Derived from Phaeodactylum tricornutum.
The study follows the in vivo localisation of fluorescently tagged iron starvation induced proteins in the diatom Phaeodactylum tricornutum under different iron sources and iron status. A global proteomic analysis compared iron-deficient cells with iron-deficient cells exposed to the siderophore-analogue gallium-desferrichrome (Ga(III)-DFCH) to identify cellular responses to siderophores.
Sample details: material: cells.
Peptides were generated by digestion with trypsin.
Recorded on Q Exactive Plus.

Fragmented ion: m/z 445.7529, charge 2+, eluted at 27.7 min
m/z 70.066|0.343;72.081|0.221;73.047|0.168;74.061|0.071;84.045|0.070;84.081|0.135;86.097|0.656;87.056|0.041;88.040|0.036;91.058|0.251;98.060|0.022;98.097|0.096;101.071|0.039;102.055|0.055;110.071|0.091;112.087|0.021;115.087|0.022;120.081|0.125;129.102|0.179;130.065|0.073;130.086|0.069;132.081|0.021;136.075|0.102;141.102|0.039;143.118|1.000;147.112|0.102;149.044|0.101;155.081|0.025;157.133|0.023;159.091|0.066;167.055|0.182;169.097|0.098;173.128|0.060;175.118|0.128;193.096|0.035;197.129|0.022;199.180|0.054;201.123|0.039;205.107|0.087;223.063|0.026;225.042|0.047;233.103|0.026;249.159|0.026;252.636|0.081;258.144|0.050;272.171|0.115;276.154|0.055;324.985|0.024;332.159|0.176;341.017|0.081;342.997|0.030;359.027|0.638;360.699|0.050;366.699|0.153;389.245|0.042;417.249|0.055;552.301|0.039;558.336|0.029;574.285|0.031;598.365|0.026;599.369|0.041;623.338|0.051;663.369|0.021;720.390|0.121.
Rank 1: (cam)-LPAYIEK [75%]
Measured neutral mass: 889.491 Da
Fragment matches: [(70.066, "imm P"), (84.045, "imm E-H2O"), (84.081, "imm K-NH3"), (86.097, "imm L/I"), (102.055, "imm E"), (129.102, "y(1)-H2O+"), (130.086, "y(1)-NH3+"), (136.075, "imm Y"), (143.118, "a(1)+"), (147.112, "y(1)+"), (258.144, "y(2)-H2O+"), (276.154, "y(2)+"), (332.159, "internal PAY"), (360.699, "y(6)++"), (552.301, "y(4)+"), (574.285, "internal PAYIE"), (623.338, "y(5)+"), (720.390, "y(6)+")]